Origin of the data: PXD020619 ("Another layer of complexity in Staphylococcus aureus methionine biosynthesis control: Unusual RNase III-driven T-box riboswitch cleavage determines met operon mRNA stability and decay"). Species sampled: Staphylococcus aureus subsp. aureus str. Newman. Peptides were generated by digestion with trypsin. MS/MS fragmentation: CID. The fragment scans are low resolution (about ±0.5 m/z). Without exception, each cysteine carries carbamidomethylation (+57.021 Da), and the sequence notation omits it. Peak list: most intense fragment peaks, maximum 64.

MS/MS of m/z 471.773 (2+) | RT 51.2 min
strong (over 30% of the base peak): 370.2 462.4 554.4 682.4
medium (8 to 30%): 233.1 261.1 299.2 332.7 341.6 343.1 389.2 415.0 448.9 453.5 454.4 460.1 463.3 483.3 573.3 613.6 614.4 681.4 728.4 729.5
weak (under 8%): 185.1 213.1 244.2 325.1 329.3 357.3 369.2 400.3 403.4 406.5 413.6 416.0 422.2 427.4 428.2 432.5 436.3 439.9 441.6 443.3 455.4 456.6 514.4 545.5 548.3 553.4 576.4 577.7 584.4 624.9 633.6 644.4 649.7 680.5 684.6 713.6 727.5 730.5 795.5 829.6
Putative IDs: {"IFQAIANR[+10.0083]": "99%"}
Formula: C36[13C]6H69N9[15N]4O11; Calculated monoisotopic mass: 941.5322 Da; Intensity explained: 53%; From protein: Putative formate dehydrogenase SAV2309 (SAV2309, Q931G2); Residues: 731-738
Marked peaks:
- 462.4: parent-H2O++
- 682.4: y6
- 554.4: y5
- 370.2: y3
- 460.1: b4
- 483.3: y4
- 233.1: a2
- 341.6: y6++
- 261.1: b2
- 389.2: b3
- 573.3: b5
- 299.2: y2
- 185.1: y1
- 644.4: b6
- 443.3: b4-NH3